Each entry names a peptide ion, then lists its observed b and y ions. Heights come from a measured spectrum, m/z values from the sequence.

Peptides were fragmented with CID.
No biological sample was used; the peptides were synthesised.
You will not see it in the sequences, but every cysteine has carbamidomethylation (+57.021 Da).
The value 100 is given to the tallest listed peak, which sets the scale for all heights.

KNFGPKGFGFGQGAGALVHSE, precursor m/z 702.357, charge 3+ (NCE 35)
224.121 1 b4++
235.092 5 y2
243.145 2 b2
272.648 1 b5++
328.174 3 y6++
365.206 1 b7++
372.151 21 y3
390.214 4 b3
392.203 2 y8++
420.714 2 y9++
438.740 3 b8++
447.235 3 b4
467.251 3 b9++
471.220 8 y4
484.743 5 y10++
513.254 2 y11++
540.785 4 b10++
544.288 5 b5
569.296 5 b11++
584.304 12 y5
586.788 9 y12++
615.299 13 y13++
633.325 35 b12++
655.341 11 y6
672.383 19 b6
688.833 21 y14++
697.354 1 b14++
712.362 25 y7
717.344 8 y15++
725.865 8 b15++
729.404 4 b7
761.383 12 b16++
781.392 7 y16++
783.400 21 y8
817.926 12 b17++
829.918 8 y17++
840.421 43 y9
858.429 30 y18++
867.460 36 b18++
876.473 9 b8
931.963 27 y19++
933.494 11 b9
935.989 41 b19++
968.480 5 y10
979.505 50 b20++
988.984 100 y20++
1025.501 8 y11
1080.562 6 b10
1137.584 5 b11
1172.569 2 y12
1229.591 2 y13
1265.643 1 b12
1376.659 1 y14
1393.701 1 b14
1433.681 1 y15
1561.776 1 y16

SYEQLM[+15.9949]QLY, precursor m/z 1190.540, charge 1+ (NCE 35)
380.145 1 b3
423.224 1 y3
508.204 1 b4
570.259 6 y4
621.288 5 b5
683.343 3 y5
768.323 10 b6
811.402 4 y6
896.382 19 b7
940.444 4 y7
1009.466 100 b8
1103.508 1 y8

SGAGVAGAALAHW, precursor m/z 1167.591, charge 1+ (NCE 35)
342.156 3 y2
372.188 1 b5
413.193 2 y3
443.225 1 b6
500.246 1 b7
526.277 7 y4
571.283 2 b8
597.314 8 y5
642.321 5 b9
668.352 6 y6
725.373 12 y7
755.405 12 b10
796.410 12 y8
826.442 18 b11
895.478 2 y9
952.500 7 y10
963.501 100 b12
1023.537 6 y11
1080.558 2 y12

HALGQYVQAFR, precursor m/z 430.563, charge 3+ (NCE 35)
175.119 1 y1
197.116 1 y3++
209.103 1 b2
254.137 2 b5++
261.145 10 y4++
310.679 15 y5++
322.187 11 y2
335.669 30 b6++
379.209 1 b4
385.203 84 b7++
392.211 9 y6++
393.224 24 y3
449.233 9 b8++
456.240 1 y7++
484.751 12 y8++
507.267 17 b5
521.283 100 y4
541.293 1 y9++
558.285 1 b10++
620.352 11 y5
670.331 48 b6
769.399 5 b7
783.415 3 y6
897.458 1 b8
968.495 1 y8